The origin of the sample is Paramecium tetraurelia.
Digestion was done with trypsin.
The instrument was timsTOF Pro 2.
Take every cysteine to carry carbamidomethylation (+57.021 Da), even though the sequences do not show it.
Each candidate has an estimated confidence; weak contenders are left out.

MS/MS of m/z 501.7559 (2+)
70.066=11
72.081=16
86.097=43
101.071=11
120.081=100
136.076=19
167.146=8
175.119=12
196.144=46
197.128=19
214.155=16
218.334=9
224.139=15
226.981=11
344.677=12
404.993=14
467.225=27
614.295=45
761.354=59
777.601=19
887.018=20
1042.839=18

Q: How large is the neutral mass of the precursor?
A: 1001.497 Da [(m/z − 1.00728) × 2].

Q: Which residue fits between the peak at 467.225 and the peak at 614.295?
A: Gap 147.070: phenylalanine (F), residue mass 147.068.

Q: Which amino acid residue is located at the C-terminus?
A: That is arginine (R).

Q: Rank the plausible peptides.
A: QIFFYER (95%)

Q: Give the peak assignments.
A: 120.081 = imm. F; 761.354 = y5; 614.295 = y4; 86.097 = imm. L/I; 467.225 = y3; 136.076 = imm. Y; 214.155 = a2; 224.139 = b2-18; 175.119 = y1; 101.071 = a1

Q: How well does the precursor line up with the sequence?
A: Against the calculated m/z of 501.7558, the error is +0.2 ppm.

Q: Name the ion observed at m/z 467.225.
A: At m/z 467.225 the ion is y3, which denotes the last 3 residues (YER), charge 1+.

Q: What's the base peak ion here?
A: What appears at m/z 120.081 is imm. F, namely the immonium ion of phenylalanine.